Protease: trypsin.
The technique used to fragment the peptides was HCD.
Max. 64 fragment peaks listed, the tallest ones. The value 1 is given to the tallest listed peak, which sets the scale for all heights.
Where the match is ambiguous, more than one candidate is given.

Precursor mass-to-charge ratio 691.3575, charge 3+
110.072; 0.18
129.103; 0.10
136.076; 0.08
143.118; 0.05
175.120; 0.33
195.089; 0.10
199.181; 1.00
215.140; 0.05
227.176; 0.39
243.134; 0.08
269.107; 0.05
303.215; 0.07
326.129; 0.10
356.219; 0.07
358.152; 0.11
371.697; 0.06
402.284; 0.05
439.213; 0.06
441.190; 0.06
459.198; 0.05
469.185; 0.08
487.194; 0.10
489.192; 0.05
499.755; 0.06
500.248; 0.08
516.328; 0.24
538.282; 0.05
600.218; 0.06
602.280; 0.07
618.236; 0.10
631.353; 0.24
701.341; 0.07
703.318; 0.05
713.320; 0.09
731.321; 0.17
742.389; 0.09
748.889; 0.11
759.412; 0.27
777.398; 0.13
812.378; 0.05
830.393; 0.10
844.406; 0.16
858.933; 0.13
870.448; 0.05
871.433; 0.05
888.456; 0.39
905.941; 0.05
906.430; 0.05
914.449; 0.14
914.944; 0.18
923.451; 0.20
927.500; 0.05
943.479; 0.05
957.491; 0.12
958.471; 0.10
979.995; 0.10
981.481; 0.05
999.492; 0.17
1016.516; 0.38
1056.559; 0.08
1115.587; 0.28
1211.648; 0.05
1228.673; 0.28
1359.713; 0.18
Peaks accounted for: y1 at 175.120 | y2 at 303.215 | y3 at 402.284 | y4 at 516.328 | y5 at 631.353 | y6 at 759.412 | y7 at 888.456 | y8 at 1016.516 | y9 at 1115.587 | y10 at 1228.673 | y11 at 1359.713 | y12²⁺ at 748.889 | y13²⁺ at 777.398 | y14²⁺ at 858.933 | y15²⁺ at 923.451 | y16²⁺ at 979.995 | b2 at 227.176 | b3 at 356.219 | b7 at 844.406 | b8 at 957.491 | b9 at 1056.559 | y6-NH3 at 742.389 | y6-NH3²⁺ at 371.697 | y7-H2O at 870.448 | y7-NH3 at 871.433 | y8-NH3 at 999.492 | y8-H2O²⁺ at 499.755 | y8-NH3²⁺ at 500.248 | y10-NH3 at 1211.648 | y15-H2O²⁺ at 914.449 | y15-NH3²⁺ at 914.944 | a2 at 199.181 | int(GH) at 195.089 | int(LE-CO) at 215.140 | int(LE) at 243.134 | int(HM) at 269.107 | int(GHM) at 326.129 | int(YGH) at 358.152 | int(GHML) at 439.213 | int(EYGH) at 487.194 | int(YGHM) at 489.192 | imm(H) at 110.072 | imm(Y) at 136.076
Interpretation: LLEYGHMLVQEQDNVKR
Confidence: confident
Alternative assignments: none
Modified residues: none
Theoretical neutral mass: 2071.0521 Da
Precursor mass error: -0.7 ppm
Bond coverage: 16 of 16
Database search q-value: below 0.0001
Observed mass: 2071.051 Da